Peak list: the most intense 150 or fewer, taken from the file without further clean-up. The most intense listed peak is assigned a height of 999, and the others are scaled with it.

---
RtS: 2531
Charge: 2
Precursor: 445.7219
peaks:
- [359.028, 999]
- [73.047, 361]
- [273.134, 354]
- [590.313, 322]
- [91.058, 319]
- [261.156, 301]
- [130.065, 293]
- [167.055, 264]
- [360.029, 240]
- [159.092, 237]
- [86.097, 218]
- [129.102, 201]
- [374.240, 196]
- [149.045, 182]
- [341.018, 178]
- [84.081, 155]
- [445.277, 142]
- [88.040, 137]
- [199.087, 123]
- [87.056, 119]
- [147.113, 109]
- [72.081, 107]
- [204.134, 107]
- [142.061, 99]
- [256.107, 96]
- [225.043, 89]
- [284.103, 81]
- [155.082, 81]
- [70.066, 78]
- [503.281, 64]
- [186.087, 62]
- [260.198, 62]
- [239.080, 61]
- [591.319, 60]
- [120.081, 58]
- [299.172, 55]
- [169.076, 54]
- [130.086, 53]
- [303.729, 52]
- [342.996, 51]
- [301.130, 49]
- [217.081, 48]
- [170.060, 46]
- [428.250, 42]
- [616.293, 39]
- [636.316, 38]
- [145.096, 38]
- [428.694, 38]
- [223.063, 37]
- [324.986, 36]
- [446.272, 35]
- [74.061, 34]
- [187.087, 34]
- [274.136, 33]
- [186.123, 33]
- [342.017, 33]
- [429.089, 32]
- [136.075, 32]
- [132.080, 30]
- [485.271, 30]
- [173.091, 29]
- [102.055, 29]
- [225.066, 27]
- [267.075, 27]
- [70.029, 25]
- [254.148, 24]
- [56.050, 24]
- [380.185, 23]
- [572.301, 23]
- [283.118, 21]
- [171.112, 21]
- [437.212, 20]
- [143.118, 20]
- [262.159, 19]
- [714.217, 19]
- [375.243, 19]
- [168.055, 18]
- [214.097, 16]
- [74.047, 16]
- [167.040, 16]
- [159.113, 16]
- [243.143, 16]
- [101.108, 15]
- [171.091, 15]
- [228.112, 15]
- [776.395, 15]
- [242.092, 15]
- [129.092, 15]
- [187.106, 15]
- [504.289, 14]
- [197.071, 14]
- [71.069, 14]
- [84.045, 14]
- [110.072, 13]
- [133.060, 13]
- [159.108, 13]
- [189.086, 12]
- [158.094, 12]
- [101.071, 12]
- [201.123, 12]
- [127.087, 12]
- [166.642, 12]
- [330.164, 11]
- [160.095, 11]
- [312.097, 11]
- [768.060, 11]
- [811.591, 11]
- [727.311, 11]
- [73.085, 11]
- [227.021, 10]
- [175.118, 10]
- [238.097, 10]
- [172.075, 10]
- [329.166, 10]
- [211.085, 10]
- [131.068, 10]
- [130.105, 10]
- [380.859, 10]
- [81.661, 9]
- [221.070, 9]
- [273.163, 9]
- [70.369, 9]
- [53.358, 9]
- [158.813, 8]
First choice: NWSELGGK
Probability: 99%
PTMs: none
Share of listed intensity explained: 35%
Bond coverage: 7 of 7
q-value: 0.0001
Observed mass: 889.429 Da
Peak identities: [(84.045, "imm E-H2O"), (84.081, "imm K-NH3"), (86.097, "imm L/I"), (87.056, "a1"), (101.108, "imm K"), (102.055, "imm E"), (129.102, "y1-H2O"), (130.086, "y1-NH3"), (130.105, "y1-H2O iso1"), (147.113, "y1"), (159.092, "imm W"), (160.095, "imm W iso1"), (186.123, "y2-H2O"), (187.106, "y2-NH3"), (204.134, "y2"), (243.143, "y3-H2O"), (261.156, "y3"), (262.159, "y3 iso1"), (273.134, "a2"), (274.136, "a2 iso1"), (283.118, "b2-H2O"), (284.103, "b2-NH3"), (301.130, "b2"), (330.164, "int. SEL"), (374.240, "y4"), (375.243, "y4 iso1"), (380.185, "y7-NH3(2+)"), (437.212, "p-NH3(2+)"), (485.271, "y5-H2O"), (503.281, "y5"), (504.289, "y5 iso1"), (572.301, "y6-H2O"), (590.313, "y6"), (591.319, "y6 iso1"), (727.311, "b7-NH3"), (776.395, "y7")]

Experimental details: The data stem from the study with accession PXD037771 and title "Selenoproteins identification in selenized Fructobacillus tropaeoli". Sampled organism(s): Fructobacillus tropaeoli. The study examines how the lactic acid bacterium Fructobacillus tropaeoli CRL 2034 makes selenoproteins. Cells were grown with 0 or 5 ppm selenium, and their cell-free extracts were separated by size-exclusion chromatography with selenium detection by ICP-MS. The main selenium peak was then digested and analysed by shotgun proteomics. Conditions of this sample: strain: CRL 2034; material: cell-free extract; medium: MRSf; time: 24 h growth; extract: size-exclusion chromatography selenium peak fraction, trypsin digest. Digested with trypsin. Which instrument and fragmentation? Q Exactive HF and HCD.